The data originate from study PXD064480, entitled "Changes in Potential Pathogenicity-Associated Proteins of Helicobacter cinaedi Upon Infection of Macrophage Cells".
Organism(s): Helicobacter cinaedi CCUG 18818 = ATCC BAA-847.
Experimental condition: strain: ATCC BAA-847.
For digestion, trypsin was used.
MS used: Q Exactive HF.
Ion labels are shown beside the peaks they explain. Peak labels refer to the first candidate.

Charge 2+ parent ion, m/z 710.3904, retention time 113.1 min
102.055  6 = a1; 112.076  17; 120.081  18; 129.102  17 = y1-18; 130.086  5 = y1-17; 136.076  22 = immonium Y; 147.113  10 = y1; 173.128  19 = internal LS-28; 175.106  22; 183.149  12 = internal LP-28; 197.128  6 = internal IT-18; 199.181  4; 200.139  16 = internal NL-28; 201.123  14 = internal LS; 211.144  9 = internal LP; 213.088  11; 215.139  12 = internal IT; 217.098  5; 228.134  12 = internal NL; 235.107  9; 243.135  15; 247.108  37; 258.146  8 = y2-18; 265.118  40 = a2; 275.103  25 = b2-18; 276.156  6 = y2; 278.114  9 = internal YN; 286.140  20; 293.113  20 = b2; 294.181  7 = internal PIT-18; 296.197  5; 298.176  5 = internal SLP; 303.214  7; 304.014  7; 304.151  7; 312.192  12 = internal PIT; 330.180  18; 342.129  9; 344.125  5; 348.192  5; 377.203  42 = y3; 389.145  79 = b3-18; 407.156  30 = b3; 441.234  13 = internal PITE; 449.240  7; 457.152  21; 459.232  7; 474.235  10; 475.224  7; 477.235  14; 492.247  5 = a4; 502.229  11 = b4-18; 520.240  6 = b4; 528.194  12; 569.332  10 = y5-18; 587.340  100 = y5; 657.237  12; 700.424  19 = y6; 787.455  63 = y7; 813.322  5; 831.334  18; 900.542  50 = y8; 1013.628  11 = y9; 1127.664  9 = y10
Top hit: EYNLLSLPITEK - very high
PTMs: none
Chemical formula: C65H106N14O21
Error: +0.4 ppm
Explained intensity: 69%
Bond coverage: 9 of 11
Order not fixed by the main ion series: E1-Y2, P8-I9